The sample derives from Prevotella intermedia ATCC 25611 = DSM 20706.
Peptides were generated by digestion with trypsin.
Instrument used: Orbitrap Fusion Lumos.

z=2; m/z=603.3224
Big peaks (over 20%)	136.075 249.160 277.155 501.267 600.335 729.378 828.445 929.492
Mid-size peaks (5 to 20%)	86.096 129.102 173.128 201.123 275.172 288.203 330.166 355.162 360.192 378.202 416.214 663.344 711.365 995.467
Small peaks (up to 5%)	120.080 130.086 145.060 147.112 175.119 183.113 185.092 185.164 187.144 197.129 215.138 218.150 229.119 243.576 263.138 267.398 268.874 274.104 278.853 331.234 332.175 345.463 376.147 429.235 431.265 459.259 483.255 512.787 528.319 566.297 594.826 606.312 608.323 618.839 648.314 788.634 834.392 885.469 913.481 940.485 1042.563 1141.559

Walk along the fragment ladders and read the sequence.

The neutral mass of the precursor (m/z 603.3224, 2+) is 1204.630 Da.

For the y series, read from the C-terminus and start from water plus a proton (19.018):
y1 147.112: +128.094 = K
y2 218.150: +71.038 = A
y3 275.172: +57.022 = G
y5 501.267: +226.095 = a mass that would fit E + P
y6 600.335: +99.068 = V
y7 729.378: +129.043 = E
y8 828.445: +99.067 = V
y9 929.492: +101.047 = T
Intact peptide (MH+) less the final y ion: 276.15 = a mass that would fit L/I + Y

Take a proton (1.007) as the start and read the b series from the N-terminus:
b2 277.155: +276.148 = a mass that would fit L/I + Y
b3 378.202: +101.047 = T
b5 606.312: +228.110 = a mass that would fit D + L/I, or E + V, or M + P

Sequence with mass gaps: [276.148]TVEV[226.095]GAK.

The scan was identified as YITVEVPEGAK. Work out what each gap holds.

Gap 276.148 -> YI (276.147)
Gap 226.095 -> PE (226.095)
Whole peptide: calculated 1204.634 Da, measured 1204.630.

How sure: 0.99
What each peak is: 147.112 y1, 218.150 y2, 275.172 y3, 501.267 y5, 600.335 y6, 729.378 y7, 828.445 y8, 929.492 y9, 277.155 b2, 378.202 b3, 606.312 b5, 129.102 y1-18, 130.086 y1-17, 201.123 y2-17, 483.255 y5-18, 711.365 y7-18, 512.787 y10-18^2, 360.192 b3-18, 459.259 b4-18, 249.160 a2, 187.144 int. IT-28, 197.129 int. VP, 215.138 int. IT, 229.119 int. VE, 330.166 int. TVE, 355.162 int. PEGA, 429.235 int. TVEV, 86.096 immonium L/I, 136.075 immonium Y